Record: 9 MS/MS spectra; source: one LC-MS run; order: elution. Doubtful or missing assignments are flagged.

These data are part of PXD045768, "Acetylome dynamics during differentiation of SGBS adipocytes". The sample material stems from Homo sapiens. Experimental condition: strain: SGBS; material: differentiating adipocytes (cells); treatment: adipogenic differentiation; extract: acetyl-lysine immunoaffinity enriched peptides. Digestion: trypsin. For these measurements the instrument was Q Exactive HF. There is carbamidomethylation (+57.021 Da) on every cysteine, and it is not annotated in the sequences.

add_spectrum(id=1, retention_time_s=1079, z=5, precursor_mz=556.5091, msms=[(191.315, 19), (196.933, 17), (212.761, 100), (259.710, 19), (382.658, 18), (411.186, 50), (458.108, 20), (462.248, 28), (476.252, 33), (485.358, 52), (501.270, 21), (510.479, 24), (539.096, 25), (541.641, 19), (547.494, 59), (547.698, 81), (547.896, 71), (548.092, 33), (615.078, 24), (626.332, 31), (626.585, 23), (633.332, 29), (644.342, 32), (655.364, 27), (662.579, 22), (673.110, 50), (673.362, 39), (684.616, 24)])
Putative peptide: not identified

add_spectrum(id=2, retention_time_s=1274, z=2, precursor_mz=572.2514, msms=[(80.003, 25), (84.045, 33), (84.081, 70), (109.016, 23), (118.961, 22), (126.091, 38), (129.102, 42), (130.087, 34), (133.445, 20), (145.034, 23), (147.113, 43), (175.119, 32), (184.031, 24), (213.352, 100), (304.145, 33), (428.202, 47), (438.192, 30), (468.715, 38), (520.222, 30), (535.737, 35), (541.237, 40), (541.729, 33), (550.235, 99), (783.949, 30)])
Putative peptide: unassigned

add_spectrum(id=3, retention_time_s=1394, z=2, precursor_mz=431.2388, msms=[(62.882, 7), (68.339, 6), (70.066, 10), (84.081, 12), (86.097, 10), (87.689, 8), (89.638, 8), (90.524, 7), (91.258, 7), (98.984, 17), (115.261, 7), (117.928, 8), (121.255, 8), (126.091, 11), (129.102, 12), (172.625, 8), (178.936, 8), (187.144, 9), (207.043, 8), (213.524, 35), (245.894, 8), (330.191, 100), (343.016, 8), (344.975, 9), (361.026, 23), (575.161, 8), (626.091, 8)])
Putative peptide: no peptide assigned

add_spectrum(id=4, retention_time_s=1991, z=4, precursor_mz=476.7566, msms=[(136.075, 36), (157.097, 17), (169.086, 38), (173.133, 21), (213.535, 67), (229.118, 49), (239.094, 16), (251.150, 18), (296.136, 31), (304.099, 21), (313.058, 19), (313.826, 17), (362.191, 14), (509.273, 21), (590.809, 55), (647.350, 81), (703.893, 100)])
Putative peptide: GVPEDLAGLPEYLSKTSK
Estimated probability: 0.60
Marked peaks: Imm-Y 136.08, b2 157.10, y12(2+) 647.35, y13(2+) 703.89

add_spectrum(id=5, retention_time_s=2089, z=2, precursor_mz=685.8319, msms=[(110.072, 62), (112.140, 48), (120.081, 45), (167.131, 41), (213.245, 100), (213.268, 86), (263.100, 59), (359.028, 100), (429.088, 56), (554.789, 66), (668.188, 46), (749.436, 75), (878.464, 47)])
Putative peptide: FDTEEEFKK(+42.01)R
Estimated probability: 0.60
Next best: FDTEEEFK(+42.01)KR (confidence 0.30)
Marked peaks, assuming the first: Imm-F 120.08, b2 263.10, y8(2+) 554.79, y5 749.44, y6 878.46

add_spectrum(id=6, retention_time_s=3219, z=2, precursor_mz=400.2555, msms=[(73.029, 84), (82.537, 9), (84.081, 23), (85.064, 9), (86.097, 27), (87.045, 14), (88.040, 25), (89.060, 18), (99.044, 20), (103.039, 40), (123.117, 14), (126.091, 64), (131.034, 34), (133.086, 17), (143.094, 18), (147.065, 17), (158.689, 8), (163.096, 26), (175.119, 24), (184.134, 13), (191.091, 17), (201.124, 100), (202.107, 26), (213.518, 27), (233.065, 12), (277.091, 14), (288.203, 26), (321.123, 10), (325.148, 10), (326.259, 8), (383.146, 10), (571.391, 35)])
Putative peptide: unidentified

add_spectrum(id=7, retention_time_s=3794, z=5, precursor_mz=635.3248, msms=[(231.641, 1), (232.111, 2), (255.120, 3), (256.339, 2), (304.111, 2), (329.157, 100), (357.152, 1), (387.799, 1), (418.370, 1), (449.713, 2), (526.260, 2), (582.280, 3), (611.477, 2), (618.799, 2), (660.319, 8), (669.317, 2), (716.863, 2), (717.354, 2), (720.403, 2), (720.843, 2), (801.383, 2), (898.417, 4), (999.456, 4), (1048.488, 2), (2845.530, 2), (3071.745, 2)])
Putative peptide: unknown

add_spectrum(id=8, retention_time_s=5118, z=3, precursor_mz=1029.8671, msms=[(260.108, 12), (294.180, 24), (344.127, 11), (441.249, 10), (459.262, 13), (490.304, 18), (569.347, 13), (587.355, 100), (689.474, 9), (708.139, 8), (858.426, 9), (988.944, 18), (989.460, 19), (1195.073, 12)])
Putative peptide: (-17.03)-QTMQVDEHARPQTTLEQLQK(+42.01)LPPVFK
Estimated probability: 0.60
Marked peaks: internal-MQ 260.11, y2 294.18, b3 344.13, internal-PPVF 441.25, y4 490.30, y5 587.36, b17(2+) 988.94

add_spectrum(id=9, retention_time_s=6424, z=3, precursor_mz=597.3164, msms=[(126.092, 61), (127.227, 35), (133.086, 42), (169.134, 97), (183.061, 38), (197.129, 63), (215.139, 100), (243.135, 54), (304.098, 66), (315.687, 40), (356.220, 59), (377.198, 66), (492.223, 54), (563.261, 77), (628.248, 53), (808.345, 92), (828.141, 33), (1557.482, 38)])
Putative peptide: EILIPVFK(+42.01)NMADAMR
Estimated probability: 0.90
Marked peaks: Imm-K(ac)-NH3 126.09, internal-PV-CO 169.13, internal-PV 197.13, a2 215.14, b2 243.14, b3 356.22, y3 377.20, y4 492.22, y5 563.26, y7 808.35